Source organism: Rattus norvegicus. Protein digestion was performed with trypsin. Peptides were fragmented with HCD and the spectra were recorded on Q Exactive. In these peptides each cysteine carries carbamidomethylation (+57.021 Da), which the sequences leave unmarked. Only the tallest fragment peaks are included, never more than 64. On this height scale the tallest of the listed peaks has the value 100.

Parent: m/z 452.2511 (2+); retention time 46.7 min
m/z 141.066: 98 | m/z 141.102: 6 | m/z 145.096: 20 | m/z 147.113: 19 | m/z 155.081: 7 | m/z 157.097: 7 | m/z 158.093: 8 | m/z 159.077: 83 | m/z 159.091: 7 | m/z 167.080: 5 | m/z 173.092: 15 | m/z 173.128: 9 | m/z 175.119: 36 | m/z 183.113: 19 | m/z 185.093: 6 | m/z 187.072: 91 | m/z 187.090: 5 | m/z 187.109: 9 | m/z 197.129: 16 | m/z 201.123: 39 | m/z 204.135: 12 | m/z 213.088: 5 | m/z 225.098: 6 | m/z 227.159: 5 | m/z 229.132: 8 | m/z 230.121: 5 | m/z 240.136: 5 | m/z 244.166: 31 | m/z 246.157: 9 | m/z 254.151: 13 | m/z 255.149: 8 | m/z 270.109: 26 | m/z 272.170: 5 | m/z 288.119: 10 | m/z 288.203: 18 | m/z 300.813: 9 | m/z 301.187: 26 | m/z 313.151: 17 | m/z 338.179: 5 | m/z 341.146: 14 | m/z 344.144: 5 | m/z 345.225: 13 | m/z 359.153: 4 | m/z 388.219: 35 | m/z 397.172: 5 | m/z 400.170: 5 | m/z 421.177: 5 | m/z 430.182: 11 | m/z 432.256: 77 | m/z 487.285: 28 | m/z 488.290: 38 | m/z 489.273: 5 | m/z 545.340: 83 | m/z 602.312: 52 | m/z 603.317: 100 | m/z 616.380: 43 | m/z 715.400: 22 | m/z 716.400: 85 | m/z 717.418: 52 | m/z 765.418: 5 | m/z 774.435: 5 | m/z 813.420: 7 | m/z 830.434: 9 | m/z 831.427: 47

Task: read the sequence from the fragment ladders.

The precursor, m/z 452.2511 with charge state 2+, has neutral mass 902.488 Da.

y ladder from the C-terminus, baseline water + proton = 19.018:
y1 175.119: +156.101 = R
y2 246.157: +71.038 = A
y3 345.225: +99.068 = V
y4 432.256: +87.031 = S
y5 545.340: +113.084 = L/I
y6 616.380: +71.040 = A
y7 717.418: +101.038 = T
Spacing between the final y ion and MH+: 186.08 = a gap that could be W, or A + D, or E + G

With a proton (1.007) as the starting point, the b ladder from the N-terminus reads:
b ion 187.072: +186.065 = a gap that could be W, or A + D, or E + G
b ion 288.119: +101.047 = T
b ion 359.153: +71.034 = A

Sequence with mass gaps: [gap 186.065]TALSVAR. Mass does not tell L from I, so L stands for either.

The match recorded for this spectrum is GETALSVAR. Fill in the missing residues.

The gap of 186.065 is GE, calculated 186.064.
Whole peptide: calculated 902.482 Da, measured 902.488.

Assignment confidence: 0.90
Fragment assignments:
ion	m/z
y1 +R	175.119
y2 +A	246.157
y3 +V	345.225
y4 +S	432.256
y5 +L	545.340
y6 +A	616.380
y7 +T	717.418
b2 +GE	187.072
b3 +T	288.119
b4 +A	359.153
y1-NH3	158.093
y2-NH3	229.132
b3-H2O	270.109
b4-H2O	341.146
a2	159.077